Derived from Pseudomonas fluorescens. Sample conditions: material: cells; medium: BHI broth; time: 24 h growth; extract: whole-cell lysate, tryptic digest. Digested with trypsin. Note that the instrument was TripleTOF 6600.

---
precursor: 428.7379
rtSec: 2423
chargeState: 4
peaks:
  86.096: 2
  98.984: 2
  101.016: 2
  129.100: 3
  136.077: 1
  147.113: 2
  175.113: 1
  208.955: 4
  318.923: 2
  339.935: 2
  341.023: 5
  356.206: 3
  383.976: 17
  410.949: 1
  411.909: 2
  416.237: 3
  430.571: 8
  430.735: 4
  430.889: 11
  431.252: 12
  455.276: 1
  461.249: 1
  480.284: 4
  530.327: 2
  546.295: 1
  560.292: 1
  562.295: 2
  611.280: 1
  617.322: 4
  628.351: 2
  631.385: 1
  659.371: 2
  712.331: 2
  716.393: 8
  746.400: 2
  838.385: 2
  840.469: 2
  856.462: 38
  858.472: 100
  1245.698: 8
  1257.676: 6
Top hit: RQAVTNPHNTLYAVK
Match probability: 90%
Lower-ranked matches: n/a
Modifications: none
Elemental formula: C75H122N24O22
Error: +3.5 ppm
Cleavages seen: 5 of 14
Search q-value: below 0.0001
Protein match: Chaperone protein DnaK (dnaK, C3K275)
Species: Pseudomonas fluorescens
Measured neutral mass: 1710.922 Da
Interpreted peaks: 86.096 (L/I immonium) | 136.077 (Y immonium) | 147.113 (y(1)) | 356.206 (b(3)) | 455.276 (b(4)) | 480.284 (y(4)) | 560.292 (b(10)++) | 1257.676 (y(11))